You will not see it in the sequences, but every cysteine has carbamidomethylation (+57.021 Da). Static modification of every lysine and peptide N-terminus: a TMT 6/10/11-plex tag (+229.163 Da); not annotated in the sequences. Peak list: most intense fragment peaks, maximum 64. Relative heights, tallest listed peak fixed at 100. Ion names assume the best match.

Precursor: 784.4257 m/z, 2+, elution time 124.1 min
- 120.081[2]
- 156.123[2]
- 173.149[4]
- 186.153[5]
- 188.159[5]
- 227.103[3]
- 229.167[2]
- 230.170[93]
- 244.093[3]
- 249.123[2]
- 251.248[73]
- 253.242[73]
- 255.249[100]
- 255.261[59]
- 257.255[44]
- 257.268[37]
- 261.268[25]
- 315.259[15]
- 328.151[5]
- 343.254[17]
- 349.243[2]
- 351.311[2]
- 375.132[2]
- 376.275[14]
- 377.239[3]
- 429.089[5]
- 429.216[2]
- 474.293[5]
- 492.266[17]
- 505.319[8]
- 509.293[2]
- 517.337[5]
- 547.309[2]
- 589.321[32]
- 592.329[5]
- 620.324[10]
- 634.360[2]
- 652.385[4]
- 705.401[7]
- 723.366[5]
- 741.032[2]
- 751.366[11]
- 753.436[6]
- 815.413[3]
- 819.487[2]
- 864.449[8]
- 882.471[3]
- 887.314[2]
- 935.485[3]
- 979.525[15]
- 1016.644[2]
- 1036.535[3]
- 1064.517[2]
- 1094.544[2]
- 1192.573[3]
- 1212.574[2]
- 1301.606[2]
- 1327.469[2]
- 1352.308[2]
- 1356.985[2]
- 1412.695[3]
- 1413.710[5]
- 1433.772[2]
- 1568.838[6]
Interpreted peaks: 376.275: y1 +K; 505.319: y2 +E; 652.385: y3 +F; 753.436: y4 +T; 882.471: y5 +E; 979.525: y6 +P; 1094.544: y7 +D; 343.254: b1 +I; 474.293: b2 +M; 589.321: b3 +D; 815.413: b5 +PE; 1192.573: b8 +TFE; 315.259: a1; 120.081: immonium F; 230.170: tag ion
First choice: IMDPETFEK
Confidence: 99%
Other possibilities: none
Modifications: only the fixed ones; Calculated monoisotopic mass: 1566.8369 Da; Precursor mass error: -0.1 ppm; Intensity explained: 28%; Bonds covered: 8 of 8; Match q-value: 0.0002; From protein: CAAX prenyl protease (A0A3Q2GQ54); Observed mass: 1566.837 Da; Stretches of unproven order: none

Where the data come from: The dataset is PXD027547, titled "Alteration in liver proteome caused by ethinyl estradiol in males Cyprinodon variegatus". The sample analysed here came from Cyprinodon variegatus. Sample details: run type: fraction series; material: liver; sex: male; TMT mix: 5 ethinyl estradiol 100 ng/L pools and 5 solvent control (DMSO) pools; time: 7 days exposure. Digestion enzyme: trypsin. The instrument was LTQ Orbitrap Elite.